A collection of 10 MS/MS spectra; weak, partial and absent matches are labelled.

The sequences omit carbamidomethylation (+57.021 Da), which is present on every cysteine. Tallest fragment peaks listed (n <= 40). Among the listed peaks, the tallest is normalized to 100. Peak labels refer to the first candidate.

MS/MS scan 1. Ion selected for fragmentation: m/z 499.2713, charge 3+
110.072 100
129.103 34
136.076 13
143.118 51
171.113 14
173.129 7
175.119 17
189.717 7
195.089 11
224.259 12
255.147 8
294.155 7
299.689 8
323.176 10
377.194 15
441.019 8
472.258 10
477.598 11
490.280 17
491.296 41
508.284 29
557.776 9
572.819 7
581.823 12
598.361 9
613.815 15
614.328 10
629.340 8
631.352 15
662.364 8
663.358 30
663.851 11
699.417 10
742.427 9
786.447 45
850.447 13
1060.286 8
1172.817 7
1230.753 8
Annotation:
imm. H	110.07
y1	175.12
b2	195.09
b3	294.16
b6++	323.18
b4-H2O	377.19
precursor-CH4SO+++	477.60
b5-H2O	490.28
b5	508.28
y5	662.36
y6-CH4SO	699.42
y7-CH4SO	786.45
y7	850.45
Match: HGVTIHSTLQM(ox)VR with an M+1 precursor
Est. probability: 99%

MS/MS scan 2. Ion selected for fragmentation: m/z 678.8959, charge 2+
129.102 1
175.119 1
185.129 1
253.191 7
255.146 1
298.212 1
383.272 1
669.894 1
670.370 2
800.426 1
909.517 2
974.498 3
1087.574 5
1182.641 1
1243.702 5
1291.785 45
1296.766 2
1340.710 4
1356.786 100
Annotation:
y1	175.12
y2-NH3	255.15
b3	383.27
precursor-NH3++	669.89
y9-CH4SO	909.52
Match: ILRPTGLM(ox)SVPR with an M+1 precursor
Est. probability: 55%

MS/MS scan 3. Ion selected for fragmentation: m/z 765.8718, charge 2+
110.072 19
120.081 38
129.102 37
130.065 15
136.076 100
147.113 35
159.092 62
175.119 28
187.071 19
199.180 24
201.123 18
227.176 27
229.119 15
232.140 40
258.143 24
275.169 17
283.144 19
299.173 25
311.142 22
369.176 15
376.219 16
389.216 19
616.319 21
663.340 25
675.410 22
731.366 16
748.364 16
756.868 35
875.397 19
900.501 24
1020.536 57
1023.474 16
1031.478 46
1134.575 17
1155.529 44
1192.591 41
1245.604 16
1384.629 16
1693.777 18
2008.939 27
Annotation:
imm. F	120.08
y1-H2O	129.10
y1	147.11
b2	187.07
a3	258.14
y2	275.17
b4-H2O	369.18
y3	376.22
precursor-H2O++	756.87
y10	1031.48
b12	1155.53
y12	1245.60
b14	1384.63
Match: EGVTLGVGASFDTQK with a sodium ion in place of a proton (+21.982 Da) (unlocalised)
Est. probability: 90%

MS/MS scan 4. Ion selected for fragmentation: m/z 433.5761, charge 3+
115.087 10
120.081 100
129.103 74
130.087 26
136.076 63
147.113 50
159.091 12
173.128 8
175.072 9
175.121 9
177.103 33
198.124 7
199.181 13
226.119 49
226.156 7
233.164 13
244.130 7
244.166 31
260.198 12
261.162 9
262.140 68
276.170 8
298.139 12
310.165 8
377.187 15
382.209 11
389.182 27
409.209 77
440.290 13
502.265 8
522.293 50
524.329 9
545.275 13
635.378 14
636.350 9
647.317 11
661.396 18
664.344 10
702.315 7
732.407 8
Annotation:
imm. F	120.08
y1-H2O	129.10
y1-NH3	130.09
imm. Y	136.08
y1	147.11
int. PQ-CO	198.12
int. PQ	226.12
int. KP	226.16
int. IF-CO	233.16
y2-H2O	244.13
int. IF	261.16
y2	262.14
b2	276.17
int. PQY	389.18
y3	409.21
int. PQYL	502.27
y4	522.29
y5	635.38
a5	636.35
b5-NH3	647.32
b5	664.34
Match: FKPQYLIFDK
Est. probability: 99%

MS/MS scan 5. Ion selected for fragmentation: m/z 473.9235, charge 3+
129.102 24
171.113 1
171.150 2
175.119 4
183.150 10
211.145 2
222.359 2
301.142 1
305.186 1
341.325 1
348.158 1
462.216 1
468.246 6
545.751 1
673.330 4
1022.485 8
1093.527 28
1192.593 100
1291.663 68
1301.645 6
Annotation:
int. VA	171.11
y1	175.12
b2-NH3	211.15
y8++	462.22
precursor-NH3+++	468.25
y6	673.33
y9	1022.49
y10	1093.53
y11	1192.59
y12	1291.66
Match: KVVAVVESPQGER with a sodium ion in place of a proton (+21.982 Da); the site is not settled
Est. probability: 90%

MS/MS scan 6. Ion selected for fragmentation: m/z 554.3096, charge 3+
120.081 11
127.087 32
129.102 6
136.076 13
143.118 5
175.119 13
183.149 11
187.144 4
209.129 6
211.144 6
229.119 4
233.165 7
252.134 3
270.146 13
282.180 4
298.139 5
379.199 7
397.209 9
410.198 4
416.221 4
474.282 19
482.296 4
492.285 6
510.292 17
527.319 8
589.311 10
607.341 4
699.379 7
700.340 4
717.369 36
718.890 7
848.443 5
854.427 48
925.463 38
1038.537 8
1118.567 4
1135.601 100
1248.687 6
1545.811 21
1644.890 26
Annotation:
imm. Y	136.08
y1	175.12
b2-NH3	211.14
y13++	717.37
b9	925.46
b10	1038.54
Match: KVGDLTSSHIVYSVR
Est. probability: 35%

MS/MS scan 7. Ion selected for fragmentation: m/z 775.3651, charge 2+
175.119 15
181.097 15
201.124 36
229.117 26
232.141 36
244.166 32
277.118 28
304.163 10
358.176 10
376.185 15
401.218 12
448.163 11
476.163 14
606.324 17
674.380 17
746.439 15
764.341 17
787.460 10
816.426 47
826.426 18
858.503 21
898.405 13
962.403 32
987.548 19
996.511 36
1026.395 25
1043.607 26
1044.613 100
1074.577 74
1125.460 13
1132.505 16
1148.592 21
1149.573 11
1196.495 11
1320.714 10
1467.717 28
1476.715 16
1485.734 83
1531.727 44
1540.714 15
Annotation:
y1	175.12
y2	232.14
a3	448.16
b3	476.16
y11++	606.32
y6	674.38
y7	787.46
y8	858.50
y9	987.55
y10	1074.58
Match: (fo)-M(ox)YHSEAITLLDGR
Est. probability: 70%

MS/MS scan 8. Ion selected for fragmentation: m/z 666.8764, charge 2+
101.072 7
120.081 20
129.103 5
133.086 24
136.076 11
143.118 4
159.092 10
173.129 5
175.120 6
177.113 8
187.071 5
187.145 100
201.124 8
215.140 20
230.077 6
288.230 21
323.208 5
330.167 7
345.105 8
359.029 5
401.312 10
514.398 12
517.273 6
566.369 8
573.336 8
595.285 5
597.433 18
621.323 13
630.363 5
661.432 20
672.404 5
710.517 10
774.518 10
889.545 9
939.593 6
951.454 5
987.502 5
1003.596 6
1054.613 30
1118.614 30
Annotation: none made
Match: unknown

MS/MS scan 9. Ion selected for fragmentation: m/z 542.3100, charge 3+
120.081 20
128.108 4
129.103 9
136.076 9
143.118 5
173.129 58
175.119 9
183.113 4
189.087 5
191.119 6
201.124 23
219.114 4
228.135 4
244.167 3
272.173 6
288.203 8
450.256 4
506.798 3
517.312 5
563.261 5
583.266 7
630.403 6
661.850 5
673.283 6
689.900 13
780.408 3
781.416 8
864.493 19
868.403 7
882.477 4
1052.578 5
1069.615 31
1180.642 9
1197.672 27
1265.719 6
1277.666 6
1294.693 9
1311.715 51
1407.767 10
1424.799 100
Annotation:
a2	173.13
y1	175.12
b2-H2O	183.11
b2	201.12
int. LN	228.14
y2	272.17
y7++	450.26
y8++	506.80
y7-NH3	882.48
y9-NH3	1052.58
y9	1069.62
y10	1197.67
y11-NH3	1294.69
y11	1311.72
y12-NH3	1407.77
y12	1424.80
Match: TVLNQGLT(fo)TQLRPR
Est. probability: 45%
Next best: TVLNQGLTT(fo)QLRPR - 45%

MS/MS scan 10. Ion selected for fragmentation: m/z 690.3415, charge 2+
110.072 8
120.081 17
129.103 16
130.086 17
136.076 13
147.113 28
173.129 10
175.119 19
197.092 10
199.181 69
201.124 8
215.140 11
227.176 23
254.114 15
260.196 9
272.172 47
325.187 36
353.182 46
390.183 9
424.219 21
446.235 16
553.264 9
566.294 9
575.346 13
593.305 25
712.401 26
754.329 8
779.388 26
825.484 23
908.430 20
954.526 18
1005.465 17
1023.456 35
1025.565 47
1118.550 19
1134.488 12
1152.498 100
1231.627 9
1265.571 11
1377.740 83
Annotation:
imm. F	120.08
y1	175.12
a2	199.18
b2	227.18
y4	446.24
y5	593.31
y6	779.39
y7	908.43
y8	1023.46
y9-H2O	1134.49
y9	1152.50
y10	1265.57
Match: IIEDEWFAAER with an M+1 precursor
Est. probability: 99%

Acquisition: The sample material stems from Sordaria macrospora. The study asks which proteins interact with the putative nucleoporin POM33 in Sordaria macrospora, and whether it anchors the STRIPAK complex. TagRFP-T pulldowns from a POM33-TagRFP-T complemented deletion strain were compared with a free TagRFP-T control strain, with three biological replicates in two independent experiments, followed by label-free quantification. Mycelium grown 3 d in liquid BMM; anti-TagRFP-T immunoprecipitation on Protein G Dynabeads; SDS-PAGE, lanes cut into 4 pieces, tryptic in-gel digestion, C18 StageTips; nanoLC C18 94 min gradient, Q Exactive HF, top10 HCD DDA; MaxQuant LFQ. Proteolytic enzyme: trypsin. The spectra were recorded on Q Exactive HF. Fragments with a clear isotope pattern were recalculated as singly charged ions.